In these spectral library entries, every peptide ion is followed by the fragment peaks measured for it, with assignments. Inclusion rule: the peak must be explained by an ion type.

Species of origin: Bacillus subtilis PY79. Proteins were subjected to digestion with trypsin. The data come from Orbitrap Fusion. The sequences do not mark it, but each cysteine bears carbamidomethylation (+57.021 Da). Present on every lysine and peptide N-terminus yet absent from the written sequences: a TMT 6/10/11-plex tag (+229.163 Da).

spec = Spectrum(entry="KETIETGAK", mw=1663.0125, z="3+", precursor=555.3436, Mz=[1288.750,1217.719,1160.698,1077.601,948.557,930.604,902.611,847.511,817.521,799.511,789.525,734.426,716.476,716.415,688.476,605.384,504.336,447.314,429.303,376.277,230.171], relInt=[14,27,16,11,11,26,46,14,66,8,38,26,45,6,27,32,32,11,9,44,100], label=["b8","b7","b6","y8","y7","b4","a4","y6","b3","b3-H2O","a3","y5","b2","y5-H2O","a2","y4","y3","y2","y2-H2O","y1","whole tag"])
Confidence: secure, 99%

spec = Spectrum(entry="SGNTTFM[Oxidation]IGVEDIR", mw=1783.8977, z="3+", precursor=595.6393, Mz=[1031.553,984.469,948.485,920.470,884.486,837.433,819.423,809.438,801.449,690.365,688.365,672.354,662.369,631.343,589.317,571.306,561.321,532.275,488.268,460.273,403.231,401.168,374.225,317.203,288.204,271.177,230.171,175.119,120.081], relInt=[12,14,6,9,28,41,13,17,42,62,72,70,12,9,30,21,14,7,26,5,9,5,10,6,100,8,28,26,51], label=["y9-CH4SO","b7","y8","b7-CH4SO","y8-CH4SO","b6","b6-H2O","a6","y7","b5","y6","b5-H2O","a5","y5","b4","b4-H2O","a4","y4","b3","a3","y3","int GVED","b2","b1","y2","y2-NH3","whole tag","y1","imm F"])
Confidence: secure, 99%